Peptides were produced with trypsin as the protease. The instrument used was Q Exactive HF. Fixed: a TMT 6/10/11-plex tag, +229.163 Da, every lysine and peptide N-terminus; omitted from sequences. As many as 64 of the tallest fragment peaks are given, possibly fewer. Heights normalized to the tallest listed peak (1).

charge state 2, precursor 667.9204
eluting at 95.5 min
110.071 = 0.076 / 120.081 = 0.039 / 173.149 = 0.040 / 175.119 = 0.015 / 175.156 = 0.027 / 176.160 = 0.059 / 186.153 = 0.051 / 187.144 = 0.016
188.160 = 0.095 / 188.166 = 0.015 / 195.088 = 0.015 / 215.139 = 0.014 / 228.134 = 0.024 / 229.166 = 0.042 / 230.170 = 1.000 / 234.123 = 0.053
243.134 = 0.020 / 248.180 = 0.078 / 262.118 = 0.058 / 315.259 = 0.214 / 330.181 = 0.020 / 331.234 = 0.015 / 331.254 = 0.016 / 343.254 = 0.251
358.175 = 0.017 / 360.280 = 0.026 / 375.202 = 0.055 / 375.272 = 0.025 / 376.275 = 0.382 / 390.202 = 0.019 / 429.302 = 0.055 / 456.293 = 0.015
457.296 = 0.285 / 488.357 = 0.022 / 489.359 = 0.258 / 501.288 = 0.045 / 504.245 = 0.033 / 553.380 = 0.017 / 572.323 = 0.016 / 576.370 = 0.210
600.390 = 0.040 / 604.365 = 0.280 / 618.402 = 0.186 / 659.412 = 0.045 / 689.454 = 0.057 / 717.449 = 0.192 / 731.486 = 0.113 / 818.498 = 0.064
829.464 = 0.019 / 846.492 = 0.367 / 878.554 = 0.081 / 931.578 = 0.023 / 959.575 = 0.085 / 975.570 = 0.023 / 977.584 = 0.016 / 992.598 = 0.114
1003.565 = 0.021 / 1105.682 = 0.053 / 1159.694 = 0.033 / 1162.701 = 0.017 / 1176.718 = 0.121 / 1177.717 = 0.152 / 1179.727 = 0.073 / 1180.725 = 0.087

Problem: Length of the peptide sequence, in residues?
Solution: Peptide length = 7 residues.

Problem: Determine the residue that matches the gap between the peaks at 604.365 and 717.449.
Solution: The gap comes to 113.084. The residue that fits is leucine or isoleucine (L/I), residue mass 113.084.

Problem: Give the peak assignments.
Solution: 120.081: immonium F, 215.139: int. LE-CO, 230.170: tag ion, 234.123: int. NF-CO, 243.134: int. LE, 262.118: int. NF, 315.259: a1, 343.254: b1, 375.202: int. NFL, 376.275: y1, 390.202: int. FLE, 429.302: a2, 457.296: b2, 489.359: y2, 504.245: int. NFLE, 576.370: a3, 600.390: y3-H2O, 604.365: b3, 618.402: y3, 659.412: p-NH3++, 689.454: a4, 717.449: b4, 731.486: y4, 818.498: a5, 829.464: b5-NH3, 846.492: b5, 878.554: y5, 931.578: a6, 959.575: b6, 975.570: y6-NH3, 992.598: y6

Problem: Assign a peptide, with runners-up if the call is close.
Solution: LNFLEIK, 99%